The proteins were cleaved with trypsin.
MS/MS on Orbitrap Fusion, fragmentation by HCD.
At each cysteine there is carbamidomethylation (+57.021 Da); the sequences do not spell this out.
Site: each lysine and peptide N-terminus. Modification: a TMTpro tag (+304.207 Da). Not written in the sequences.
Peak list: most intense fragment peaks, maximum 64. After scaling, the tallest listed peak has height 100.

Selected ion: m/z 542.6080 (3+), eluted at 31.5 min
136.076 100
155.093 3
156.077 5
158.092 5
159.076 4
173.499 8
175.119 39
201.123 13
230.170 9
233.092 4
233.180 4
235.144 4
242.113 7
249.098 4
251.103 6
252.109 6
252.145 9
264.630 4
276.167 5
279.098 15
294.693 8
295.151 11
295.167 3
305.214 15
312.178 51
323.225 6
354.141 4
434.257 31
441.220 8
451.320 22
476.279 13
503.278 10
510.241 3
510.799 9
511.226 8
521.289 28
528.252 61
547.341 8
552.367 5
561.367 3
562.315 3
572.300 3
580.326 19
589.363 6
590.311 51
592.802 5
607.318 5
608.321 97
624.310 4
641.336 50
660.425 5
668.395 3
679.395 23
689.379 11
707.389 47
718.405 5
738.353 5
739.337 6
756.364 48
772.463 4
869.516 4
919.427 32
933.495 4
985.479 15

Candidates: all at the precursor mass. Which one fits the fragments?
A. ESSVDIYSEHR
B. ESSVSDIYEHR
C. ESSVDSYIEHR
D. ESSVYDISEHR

Answer: D, ESSVYDISEHR. Matches among the b and y ions: 10 for A, 8 for B, 8 for C and 13 for D.

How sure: near certain, 99%
Labelled peaks:
175.119: y1
312.178: y2
441.220: y3
528.252: y4
264.630: y4++
641.336: y5
756.364: y6
919.427: y7
434.257: b1
521.289: b2
608.321: b3
707.389: b4
985.479: b6
158.092: y1-NH3
295.151: y2-NH3
510.241: y4-H2O
511.226: y4-NH3
624.310: y5-NH3
738.353: y6-H2O
739.337: y6-NH3
503.278: b2-H2O
590.311: b3-H2O
689.379: b4-H2O
580.326: a3
679.395: a4
201.123: internal IS
251.103: internal YD-CO
279.098: internal YD
354.141: internal SEH
136.076: immonium Y
305.214: intact tag